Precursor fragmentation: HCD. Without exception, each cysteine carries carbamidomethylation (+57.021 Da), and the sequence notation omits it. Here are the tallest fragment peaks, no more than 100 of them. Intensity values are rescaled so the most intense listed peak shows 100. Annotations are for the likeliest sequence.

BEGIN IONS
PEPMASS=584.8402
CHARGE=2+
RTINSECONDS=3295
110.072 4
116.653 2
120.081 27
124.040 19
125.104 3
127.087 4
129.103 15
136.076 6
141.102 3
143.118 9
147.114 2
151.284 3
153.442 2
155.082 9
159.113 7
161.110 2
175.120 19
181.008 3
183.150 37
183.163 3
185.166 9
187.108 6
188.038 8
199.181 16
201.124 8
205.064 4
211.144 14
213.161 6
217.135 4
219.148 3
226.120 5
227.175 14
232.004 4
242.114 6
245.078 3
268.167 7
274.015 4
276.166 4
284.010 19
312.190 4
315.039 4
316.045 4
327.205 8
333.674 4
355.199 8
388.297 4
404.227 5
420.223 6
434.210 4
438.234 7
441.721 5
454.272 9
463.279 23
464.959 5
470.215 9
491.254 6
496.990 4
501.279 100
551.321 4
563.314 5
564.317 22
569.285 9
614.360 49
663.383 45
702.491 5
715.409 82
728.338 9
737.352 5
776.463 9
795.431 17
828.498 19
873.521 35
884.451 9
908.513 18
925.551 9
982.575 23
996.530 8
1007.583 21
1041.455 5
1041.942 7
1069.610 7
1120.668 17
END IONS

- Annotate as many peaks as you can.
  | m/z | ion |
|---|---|
| 175.120 | y1 +R |
| 276.166 | y2 +T |
| 404.227 | y3 +Q |
| 501.279 | y4 +P |
| 614.360 | y5 +L |
| 715.409 | y6 +T |
| 828.498 | y7 +L |
| 925.551 | y8 +P |
| 463.279 | y8^2 |
| 982.575 | y9 +G |
| 1069.610 | y10 +S |
| 187.108 | b2 +VS |
| 454.272 | b5 +GPL |
| 908.513 | y8-NH3 |
| 226.120 | b3-H2O |
| 159.113 | a2 |
| 242.114 | int. SGP |
| 268.167 | int. GPL |
| 355.199 | int. SGPL |

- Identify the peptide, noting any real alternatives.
  VSGPLTLPQTR (very strong)

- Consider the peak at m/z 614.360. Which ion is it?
  The peak at m/z 614.360 is assigned to y5, which represents the last 5 residues (LPQTR), charge 1+.

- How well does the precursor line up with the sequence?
  Calculated m/z: 584.8379; error: +4.0 ppm.